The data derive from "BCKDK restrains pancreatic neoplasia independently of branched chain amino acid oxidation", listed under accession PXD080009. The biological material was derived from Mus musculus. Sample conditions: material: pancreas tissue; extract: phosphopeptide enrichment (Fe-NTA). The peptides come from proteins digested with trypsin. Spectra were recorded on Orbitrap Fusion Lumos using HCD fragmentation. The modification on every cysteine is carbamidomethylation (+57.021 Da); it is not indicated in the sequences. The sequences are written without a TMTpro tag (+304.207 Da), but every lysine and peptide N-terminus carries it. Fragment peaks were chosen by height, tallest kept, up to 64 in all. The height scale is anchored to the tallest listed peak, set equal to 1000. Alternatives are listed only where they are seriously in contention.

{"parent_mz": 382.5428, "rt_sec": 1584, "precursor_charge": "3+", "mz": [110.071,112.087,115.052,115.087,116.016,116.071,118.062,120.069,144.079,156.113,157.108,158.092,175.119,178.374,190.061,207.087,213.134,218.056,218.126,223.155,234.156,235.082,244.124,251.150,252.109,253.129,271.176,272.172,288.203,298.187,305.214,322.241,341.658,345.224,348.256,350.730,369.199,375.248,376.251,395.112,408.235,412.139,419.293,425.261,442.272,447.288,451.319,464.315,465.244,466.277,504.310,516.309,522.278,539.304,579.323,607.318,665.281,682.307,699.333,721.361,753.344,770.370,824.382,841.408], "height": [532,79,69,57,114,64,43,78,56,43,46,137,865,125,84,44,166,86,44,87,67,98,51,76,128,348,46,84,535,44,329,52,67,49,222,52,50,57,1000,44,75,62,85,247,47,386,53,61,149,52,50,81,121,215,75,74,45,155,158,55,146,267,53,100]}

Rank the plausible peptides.
AACNHLR - 99%

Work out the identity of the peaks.
110.071	imm H
112.087	imm R-NH3
157.108	y1-H2O+
158.092	y1-NH3+
175.119	y1+
213.134	y3++
223.155	internal HL-CO
251.150	internal HL
252.109	internal NH
271.176	y2-NH3+
288.203	y2+
305.214	cleaved tag
341.658	y5-NH3++
348.256	a1+
376.251	b1+
408.235	y3-NH3+
412.139	internal CNH
419.293	a2+
425.261	y3+
447.288	b2+
522.278	y4-NH3+
539.304	y4+
579.323	a3+
607.318	b3+
682.307	y5-NH3+
699.333	y5+
721.361	b4+
753.344	y6-NH3+
770.370	y6+

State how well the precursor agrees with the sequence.
Theoretical m/z = 382.5438, thus error = -2.6 ppm.

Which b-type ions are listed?
b1, b2, b3 and b4.